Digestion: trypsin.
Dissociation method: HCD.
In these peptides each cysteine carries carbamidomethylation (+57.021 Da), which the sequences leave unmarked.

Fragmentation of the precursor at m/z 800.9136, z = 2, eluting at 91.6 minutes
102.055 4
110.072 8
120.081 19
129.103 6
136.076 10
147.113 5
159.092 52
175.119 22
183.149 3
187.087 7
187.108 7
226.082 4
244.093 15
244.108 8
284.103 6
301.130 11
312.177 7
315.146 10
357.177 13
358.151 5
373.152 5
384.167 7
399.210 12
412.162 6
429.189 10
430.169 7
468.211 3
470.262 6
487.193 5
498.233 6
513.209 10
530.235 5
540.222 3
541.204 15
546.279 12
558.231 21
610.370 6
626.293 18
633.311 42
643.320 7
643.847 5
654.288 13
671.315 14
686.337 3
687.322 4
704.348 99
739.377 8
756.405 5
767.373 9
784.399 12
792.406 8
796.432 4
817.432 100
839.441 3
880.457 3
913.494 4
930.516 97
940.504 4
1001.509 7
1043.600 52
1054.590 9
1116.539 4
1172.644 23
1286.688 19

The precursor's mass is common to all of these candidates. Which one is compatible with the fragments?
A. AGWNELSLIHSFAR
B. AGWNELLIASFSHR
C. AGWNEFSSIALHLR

Answer B: AGWNELLIASFSHR. Matched fragment ions of the b and y series: 10 for A, 17 for B and 8 for C.

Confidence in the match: 0.99
Fragment ions:
102.055	imm. E
110.072	imm. H
120.081	imm. F
159.092	imm. W
175.119	y1
226.082	int(NE-H2O)
244.093	int(NE)
244.108	int(GW)
301.130	int(WN)
312.177	y2
315.146	b3
357.177	int(NEL)
358.151	int(GWN)
399.210	y3
412.162	b4-NH3
429.189	b4
430.169	int(WNE)
470.262	int(NELL)
487.193	int(GWNE)
530.235	a5
540.222	b5-H2O
541.204	b5-NH3
546.279	y4
558.231	b5
633.311	y5
643.320	a6
643.847	y11 2+
654.288	b6-NH3
671.315	b6
686.337	y6-H2O
687.322	y6-NH3
704.348	y6
756.405	a7
767.373	b7-NH3
784.399	b7
792.406	precursor-NH3 2+
817.432	y7
880.457	b8-NH3
913.494	y8-NH3
930.516	y8
1043.600	y9
1172.644	y10
1286.688	y11